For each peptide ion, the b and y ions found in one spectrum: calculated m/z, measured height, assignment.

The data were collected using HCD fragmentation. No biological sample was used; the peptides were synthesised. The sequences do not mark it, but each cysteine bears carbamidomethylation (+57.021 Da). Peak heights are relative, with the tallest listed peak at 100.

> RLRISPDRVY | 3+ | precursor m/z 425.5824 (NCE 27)
182.081, 35 (y_1)
213.650, 16 (b_3 2+)
270.192, 4 (b_2)
281.150, 3 (y_2)
313.708, 9 (b_5 2+)
325.169, 85 (y_5 2+)
368.685, 10 (y_6 2+)
419.748, 43 (b_7 2+)
437.251, 23 (y_3)
497.799, 3 (b_8 2+)
552.278, 15 (y_4)
559.819, 11 (y_9 2+)
649.330, 100 (y_5)
736.362, 24 (y_6)
849.446, 9 (y_7)

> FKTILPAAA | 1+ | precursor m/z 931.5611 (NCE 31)
276.171, 40 (b_2)
329.182, 100 (y_4)
377.218, 26 (b_3)
442.266, 31 (y_5)
490.302, 50 (b_4)
603.386, 79 (b_5)
842.513, 22 (b_8)

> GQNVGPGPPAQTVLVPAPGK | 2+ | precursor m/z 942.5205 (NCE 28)
147.113, 1 (y_1)
186.087, 9 (b_2)
204.134, 1 (y_2)
300.130, 18 (b_3)
301.187, 52 (y_3)
372.224, 4 (y_4)
399.199, 10 (b_4)
456.220, 8 (b_5)
469.277, 100 (y_5)
553.273, 1 (b_6)
568.345, 14 (y_6)
610.294, 5 (b_7)
637.877, 17 (y_13 2+)
666.388, 3 (y_14 2+)
681.429, 7 (y_7)
714.914, 44 (y_15 2+)
743.425, 41 (y_16 2+)
780.498, 3 (y_8)
792.959, 8 (y_17 2+)
849.981, 3 (y_18 2+)
875.437, 2 (b_10)
881.545, 4 (y_9)
1009.604, 3 (y_10)
1177.694, 5 (y_12)
1203.612, 3 (b_13)
1274.747, 17 (y_13)
1316.696, 4 (b_14)
1331.768, 4 (y_14)
1415.764, 14 (b_15)
1428.821, 15 (y_15)
1485.842, 15 (y_16)
1583.854, 1 (b_17)

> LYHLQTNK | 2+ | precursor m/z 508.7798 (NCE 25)
147.113, 5 (y_1)
261.156, 3 (y_2)
277.155, 8 (b_2)
362.203, 7 (y_3)
370.706, 100 (y_6 2+)
414.214, 23 (b_3)
435.727, 1 (b_7 2+)
452.238, 27 (y_7 2+)
490.262, 10 (y_4)
527.298, 6 (b_4)
603.346, 28 (y_5)
655.356, 5 (b_5)
740.405, 39 (y_6)
756.404, 4 (b_6)
870.447, 4 (b_7)
903.468, 4 (y_7)

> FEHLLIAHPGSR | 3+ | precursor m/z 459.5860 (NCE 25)
175.119, 2 (y_1)
208.616, 29 (y_4 2+)
277.118, 8 (b_2)
277.146, 9 (y_5 2+)
312.664, 5 (y_6 2+)
319.172, 6 (y_3)
369.206, 10 (y_7 2+)
414.177, 16 (b_3)
416.225, 100 (y_4)
425.748, 16 (y_8 2+)
481.266, 19 (b_8 2+)
482.290, 22 (y_9 2+)
527.261, 8 (b_4)
550.820, 37 (y_10 2+)
553.284, 9 (y_5)
615.341, 5 (y_11 2+)
624.321, 12 (y_6)
640.345, 10 (b_5)
737.405, 8 (y_7)
753.429, 7 (b_6)
824.466, 25 (b_7)
850.489, 10 (y_8)
961.525, 2 (b_8)
963.573, 2 (y_9)

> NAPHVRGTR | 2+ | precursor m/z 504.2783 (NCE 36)
175.119, 82 (y_1)
186.087, 26 (b_2)
333.188, 28 (y_3)
363.212, 8 (y_6 2+)
411.738, 100 (y_7 2+)
447.257, 26 (y_8 2+)
588.358, 9 (y_5)
822.469, 10 (y_7)
833.438, 10 (b_8)

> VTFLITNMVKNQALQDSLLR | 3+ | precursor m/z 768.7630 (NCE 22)
175.119, 11 (y_1)
201.123, 19 (b_2)
288.203, 9 (y_2)
348.192, 11 (b_3)
366.206, 5 (y_6 2+)
401.287, 4 (y_3)
422.748, 15 (y_7 2+)
458.267, 4 (y_8 2+)
461.276, 26 (b_4)
488.319, 13 (y_4)
522.296, 3 (y_9 2+)
574.360, 20 (b_5)
579.317, 5 (y_10 2+)
603.346, 28 (y_5)
631.352, 9 (b_11 2+)
643.365, 19 (y_11 2+)
675.408, 4 (b_6)
692.899, 14 (y_12 2+)
695.382, 44 (b_12 2+)
730.900, 63 (b_13 2+)
731.405, 100 (y_6)
758.419, 8 (y_13 2+)
787.442, 16 (b_14 2+)
815.441, 20 (y_14 2+)
844.489, 50 (y_7)
851.471, 8 (b_15 2+)
865.965, 69 (y_15 2+)
908.985, 4 (b_16 2+)
915.526, 20 (y_8)
920.491, 6 (b_8)
922.507, 51 (y_16 2+)
952.501, 5 (b_17 2+)
979.049, 21 (y_17 2+)
1009.043, 2 (b_18 2+)
1019.559, 8 (b_9)
1043.584, 3 (y_9)
1052.583, 27 (y_18 2+)
1065.585, 2 (b_19 2+)
1103.107, 6 (y_19 2+)
1147.654, 3 (b_10)
1157.627, 3 (y_10)
1460.793, 4 (b_13)
1573.877, 2 (b_14)

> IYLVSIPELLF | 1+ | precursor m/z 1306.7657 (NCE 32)
277.155, 100 (b_2)
279.170, 8 (y_2)
390.239, 54 (b_3)
392.254, 4 (y_3)
489.307, 11 (b_4)
576.339, 10 (b_5)
618.350, 38 (y_5)
731.434, 3 (y_6)

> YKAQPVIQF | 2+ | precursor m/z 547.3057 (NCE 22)
166.086, 100 (y_1)
292.166, 14 (b_2)
294.145, 25 (y_2)
344.195, 7 (b_6 2+)
363.203, 1 (b_3)
400.737, 9 (b_7 2+)
407.229, 6 (y_3)
464.766, 20 (b_8 2+)
491.261, 28 (b_4)
603.350, 43 (y_5)
687.382, 20 (b_6)
800.466, 41 (b_7)
802.446, 1 (y_7)

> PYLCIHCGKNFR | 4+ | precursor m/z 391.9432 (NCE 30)
175.119, 41 (y_1)
261.123, 18 (b_2)
322.187, 37 (y_2)
374.207, 12 (b_3)
391.192, 22 (y_6 2+)
397.855, 13 (y_9 3+)
435.550, 6 (y_10 3+)
436.230, 33 (y_3)
459.722, 89 (y_7 2+)
516.264, 17 (y_8 2+)
596.279, 100 (y_9 2+)
621.347, 32 (y_5)
652.821, 57 (y_10 2+)
781.377, 62 (y_6)
918.436, 30 (y_7)
1031.520, 5 (y_8)

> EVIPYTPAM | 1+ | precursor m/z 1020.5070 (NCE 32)
221.095, 6 (y_2)
229.118, 21 (b_2)
318.148, 100 (y_3)
342.202, 6 (b_3)
419.196, 29 (y_4)
679.312, 22 (y_6)

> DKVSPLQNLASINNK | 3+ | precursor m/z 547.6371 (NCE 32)
131.081, 1 (y_2 2+)
147.113, 3 (y_1)
215.618, 1 (b_4 2+)
244.129, 16 (b_2)
244.645, 1 (y_4 2+)
261.156, 16 (y_2)
264.145, 10 (b_5 2+)
288.161, 2 (y_5 2+)
320.687, 6 (b_6 2+)
323.680, 1 (y_6 2+)
343.198, 13 (b_3)
375.199, 36 (y_3)
380.222, 1 (y_7 2+)
384.716, 10 (b_7 2+)
430.230, 34 (b_4)
441.738, 15 (b_8 2+)
488.283, 19 (y_4)
498.280, 10 (b_9 2+)
527.282, 24 (b_5)
533.798, 1 (b_10 2+)
575.315, 72 (y_5)
577.314, 2 (b_11 2+)
606.341, 5 (y_11 2+)
640.366, 32 (b_6)
646.352, 100 (y_6)
649.857, 1 (y_12 2+)
759.436, 13 (y_7)
768.425, 15 (b_7)
873.479, 20 (y_8)
882.468, 24 (b_8)
995.552, 2 (b_9)
1001.537, 2 (y_9)
1066.589, 1 (b_10)
1114.621, 1 (y_10)
1153.621, 1 (b_11)
1380.748, 1 (b_13)

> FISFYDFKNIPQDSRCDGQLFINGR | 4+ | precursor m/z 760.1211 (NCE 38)
175.119, 18 (y_1)
232.140, 5 (y_2)
261.160, 25 (b_2)
346.183, 100 (y_3)
348.192, 11 (b_3)
459.267, 12 (y_4)
606.336, 14 (y_5)
668.333, 5 (y_11 2+)
711.849, 44 (y_12 2+)
719.420, 7 (y_6)
769.362, 10 (y_13 2+)
833.392, 7 (y_14 2+)
881.918, 84 (y_15 2+)
904.500, 23 (y_8)
926.442, 4 (y_23 3+)
938.460, 14 (y_16 2+)
995.482, 24 (y_17 2+)
1059.529, 8 (y_18 2+)
1133.063, 6 (y_19 2+)
1162.557, 3 (b_9)
1179.557, 4 (y_10)